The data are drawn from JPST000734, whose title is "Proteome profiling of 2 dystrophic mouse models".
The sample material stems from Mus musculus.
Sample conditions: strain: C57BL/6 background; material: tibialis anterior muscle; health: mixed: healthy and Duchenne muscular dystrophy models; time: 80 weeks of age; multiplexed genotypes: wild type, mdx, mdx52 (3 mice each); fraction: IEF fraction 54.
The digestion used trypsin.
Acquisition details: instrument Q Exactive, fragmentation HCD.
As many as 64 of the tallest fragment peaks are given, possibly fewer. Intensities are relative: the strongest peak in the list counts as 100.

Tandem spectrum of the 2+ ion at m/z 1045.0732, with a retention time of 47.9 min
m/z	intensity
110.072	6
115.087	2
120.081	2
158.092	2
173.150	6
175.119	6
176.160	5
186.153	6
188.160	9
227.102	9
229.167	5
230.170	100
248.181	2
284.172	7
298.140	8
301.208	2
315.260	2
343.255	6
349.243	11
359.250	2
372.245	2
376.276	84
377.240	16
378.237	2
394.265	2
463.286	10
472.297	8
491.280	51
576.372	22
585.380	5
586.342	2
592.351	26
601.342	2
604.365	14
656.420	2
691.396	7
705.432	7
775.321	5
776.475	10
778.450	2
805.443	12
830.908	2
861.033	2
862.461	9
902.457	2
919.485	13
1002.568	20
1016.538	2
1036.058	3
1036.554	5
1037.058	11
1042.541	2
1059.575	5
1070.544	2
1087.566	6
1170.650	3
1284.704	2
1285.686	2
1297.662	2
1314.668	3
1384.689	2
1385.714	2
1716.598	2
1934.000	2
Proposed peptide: (tmt)-FNISNGGPAPEAITDK(tmt)
How sure: high
Mods: a TMT 6/10/11-plex tag on the N-terminus and a TMT 6/10/11-plex tag on K16 | Molecular formula: C87[13C]8H151N21[15N]2O29 | Theoretical neutral mass: 2088.1257 Da | Precursor error: +2.9 ppm | Bond coverage: 13 of 15 | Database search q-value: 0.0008 | Protein match: Phosphoglucomutase-1 (Pgm1, Q9D0F9) | Position in protein: 131-146 | Organism: Mus musculus
Marked peaks:
m/z 120.081: imm. F
m/z 227.102: internal-PE
m/z 230.170: whole tag
m/z 298.140: internal-APE
m/z 349.243: a1
m/z 359.250: y1-NH3
m/z 376.276: y1
m/z 377.240: b1
m/z 463.286: a2
m/z 491.280: b2
m/z 576.372: a3
m/z 592.351: y3
m/z 604.365: b3
m/z 691.396: b4
m/z 705.432: y4
m/z 776.475: y5
m/z 805.443: b5
m/z 862.461: b6
m/z 902.457: b7-NH3
m/z 919.485: b7
m/z 1002.568: y7
m/z 1016.538: b8
m/z 1036.058: parent-H2O++
m/z 1036.554: parent-NH3++
m/z 1037.058: parent-NH3++ isotope
m/z 1059.575: a9
m/z 1070.544: b9-NH3
m/z 1087.566: b9
m/z 1170.650: y9
m/z 1284.704: y11
m/z 1384.689: b12